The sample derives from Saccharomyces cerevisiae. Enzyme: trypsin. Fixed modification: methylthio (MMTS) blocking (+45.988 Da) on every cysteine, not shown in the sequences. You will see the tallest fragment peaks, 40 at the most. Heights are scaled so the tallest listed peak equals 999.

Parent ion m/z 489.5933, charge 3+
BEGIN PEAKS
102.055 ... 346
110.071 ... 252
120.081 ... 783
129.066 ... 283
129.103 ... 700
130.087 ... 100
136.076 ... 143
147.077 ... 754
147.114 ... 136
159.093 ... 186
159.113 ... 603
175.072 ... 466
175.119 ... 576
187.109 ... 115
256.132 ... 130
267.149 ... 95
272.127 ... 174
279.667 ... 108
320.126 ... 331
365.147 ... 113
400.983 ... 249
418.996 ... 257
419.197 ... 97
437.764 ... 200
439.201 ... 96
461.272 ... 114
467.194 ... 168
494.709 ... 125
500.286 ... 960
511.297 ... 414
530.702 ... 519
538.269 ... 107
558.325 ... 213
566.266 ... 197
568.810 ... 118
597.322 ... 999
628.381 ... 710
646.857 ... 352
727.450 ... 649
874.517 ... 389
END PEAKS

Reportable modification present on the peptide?
No, there is none to report.

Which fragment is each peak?
y1 175.119, y4 500.286, y5 628.381, y6 727.450, y7 874.517, y7 2+ 437.764, y8 2+ 511.297, y9 2+ 568.810, y10 2+ 597.322, y11 2+ 646.857, b2 175.072, b3-H2O 256.132, a2 147.077, SV-CO internal 159.113, SV internal 187.109, VGD internal 272.127, GDF internal 320.126, VGDF internal 419.197, GDFF internal 467.194, imm(F) 120.081

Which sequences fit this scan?
SSVGDFFVKPLDR (99%)